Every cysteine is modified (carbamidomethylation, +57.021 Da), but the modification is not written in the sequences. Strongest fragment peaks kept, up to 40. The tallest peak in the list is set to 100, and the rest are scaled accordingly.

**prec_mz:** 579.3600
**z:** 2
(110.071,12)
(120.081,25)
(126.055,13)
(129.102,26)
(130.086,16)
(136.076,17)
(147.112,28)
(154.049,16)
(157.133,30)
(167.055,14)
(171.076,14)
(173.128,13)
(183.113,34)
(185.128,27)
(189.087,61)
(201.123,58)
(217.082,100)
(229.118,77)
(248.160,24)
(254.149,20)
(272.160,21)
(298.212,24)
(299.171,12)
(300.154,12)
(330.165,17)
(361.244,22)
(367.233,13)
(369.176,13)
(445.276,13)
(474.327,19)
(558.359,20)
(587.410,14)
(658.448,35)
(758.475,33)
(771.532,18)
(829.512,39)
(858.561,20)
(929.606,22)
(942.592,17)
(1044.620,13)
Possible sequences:
- LDASLALLLTK (very high)
Modified residues: none | Formula: C53H96N12O16 | Theoretical neutral mass: 1156.7067 Da | Error: -1.1 ppm | Protein: Chitin biosynthesis protein CHS5 (DASC09_063660, A0AAV5QVV6) | Protein positions: 11-21 | Observed mass: 1156.705 Da
Fragment matches:
mz,ion
147.112,y1 +K
248.160,y2 +T
361.244,y3 +L
474.327,y4 +L
587.410,y5 +L
658.448,y6 +A
771.532,y7 +L
858.561,y8 +S
929.606,y9 +A
1044.620,y10 +D
229.118,b2 +LD
300.154,b3 +A
129.102,y1-18
130.086,y1-17
369.176,b4-18
201.123,a2
272.160,a3
157.133,internal LA-28
185.128,internal LA
298.212,internal LAL

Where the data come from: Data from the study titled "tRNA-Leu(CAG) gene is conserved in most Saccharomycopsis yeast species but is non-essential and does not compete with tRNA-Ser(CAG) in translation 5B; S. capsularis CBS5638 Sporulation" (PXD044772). Sample species: Saccharomycopsis capsularis. Conditions of this sample: strain: CBS5638; material: cells; treatment: sporulation; time: 24 days; medium: YM agar. enzyme=trypsin. The measurements were made on Q Exactive. The peak lists were processed by MaxQuant, which moves fragments of known charge to their 1+ m/z.